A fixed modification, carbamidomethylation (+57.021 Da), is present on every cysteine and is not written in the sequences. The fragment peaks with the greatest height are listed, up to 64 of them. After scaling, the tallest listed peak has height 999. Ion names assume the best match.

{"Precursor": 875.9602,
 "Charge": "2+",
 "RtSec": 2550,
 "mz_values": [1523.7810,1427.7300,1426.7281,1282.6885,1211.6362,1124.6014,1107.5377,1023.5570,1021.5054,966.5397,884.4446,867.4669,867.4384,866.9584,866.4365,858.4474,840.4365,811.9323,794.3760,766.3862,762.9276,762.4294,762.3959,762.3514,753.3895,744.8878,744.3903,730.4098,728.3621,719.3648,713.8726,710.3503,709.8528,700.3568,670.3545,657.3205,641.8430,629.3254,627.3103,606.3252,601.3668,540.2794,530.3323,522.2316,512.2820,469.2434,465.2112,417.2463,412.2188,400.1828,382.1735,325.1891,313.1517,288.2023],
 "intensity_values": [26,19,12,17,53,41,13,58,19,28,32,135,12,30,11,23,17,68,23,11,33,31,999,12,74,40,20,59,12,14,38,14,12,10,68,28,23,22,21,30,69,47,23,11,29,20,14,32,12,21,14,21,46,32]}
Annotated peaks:
ion	m/z
y2 +LR	288.2023
y3 +E	417.2463
y4 +L	530.3323
y5 +A	601.3668
y6 +E	730.4098
y7 +H	867.4669
y8 +V	966.5397
y9 +G	1023.5570
y9(2+)	512.2820
y10 +T	1124.6014
y11 +S	1211.6362
y11(2+)	606.3252
y12 +A	1282.6885
y12(2+)	641.8430
y13(2+) +G	670.3545
y14 +S	1426.7281
y14(2+)	713.8726
y15 +P	1523.7810
y15(2+)	762.3959
y16(2+) +V	811.9323
y17(2+) +G	840.4365
b4	325.1891
b5 +S	412.2188
b6 +G	469.2434
b7 +A	540.2794
b8 +S	627.3103
b9 +T	728.3621
b11 +GV	884.4446
b12 +H	1021.5054
y15-H2O(2+)	753.3895
b9-H2O	710.3503
b11-H2O	866.4365
parent-H2O(2+)	866.9584
parent-NH3(2+)	867.4384
internal PSGA	313.1517
internal PSGAS	400.1828
y14 iso1	1427.7300
Best match: AGVPSGASTGVHEALELR
ID confidence: high, 99%
Close rivals: none found
Modifications: none
Chemical formula: C74H123N23O26
Calculated monoisotopic mass: 1749.9010 Da
Neutral mass: 1749.906 Da
Order taken from the database: L17-R18

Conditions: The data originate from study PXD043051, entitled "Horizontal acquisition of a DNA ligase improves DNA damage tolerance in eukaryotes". Source species: Adineta vaga. Sample details: material: whole animal soluble protein extract. Proteins were digested with trypsin. Acquired on timsTOF Pro.